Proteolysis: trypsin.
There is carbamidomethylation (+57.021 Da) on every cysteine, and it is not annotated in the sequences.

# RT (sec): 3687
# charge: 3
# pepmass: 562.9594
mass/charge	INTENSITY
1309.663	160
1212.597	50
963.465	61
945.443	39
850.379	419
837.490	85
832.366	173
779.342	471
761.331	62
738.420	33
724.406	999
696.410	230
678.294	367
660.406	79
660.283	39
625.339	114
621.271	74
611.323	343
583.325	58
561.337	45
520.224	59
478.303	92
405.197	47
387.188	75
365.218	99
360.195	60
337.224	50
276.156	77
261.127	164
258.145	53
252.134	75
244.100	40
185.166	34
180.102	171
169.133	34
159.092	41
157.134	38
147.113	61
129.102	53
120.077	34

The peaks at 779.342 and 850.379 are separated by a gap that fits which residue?
Taking the difference yields 71.037, in agreement with alanine (A), residue mass 71.037.

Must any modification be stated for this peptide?
Yep: oxidation on M2.

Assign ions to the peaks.
129.102 [y1-18], 147.113 [y1], 252.134 [internal-PPG], 258.145 [y2-18], 261.127 [b2], 276.156 [y2], 360.195 [b3], 365.218 [internal-PPGL], 387.188 [y3-18], 405.197 [y3], 478.303 [internal-PPGLL], 520.224 [y4], 583.325 [a6], 611.323 [b6], 621.271 [y5], 660.283 [y6-18], 660.406 [b7-64], 678.294 [y6], 696.410 [a7], 724.406 [b7], 761.331 [y7-18], 779.342 [y7], 832.366 [y8-18], 837.490 [b8], 850.379 [y8], 963.465 [y9], 1309.663 [y13-18]

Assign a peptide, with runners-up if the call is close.
LM[Oxidation]VPPGLLATGTDEEK (firm)

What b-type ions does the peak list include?
b2, b3, b6, b7 and b8.

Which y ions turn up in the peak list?
y1, y2, y3, y4, y5, y6, y7, y8 and y9.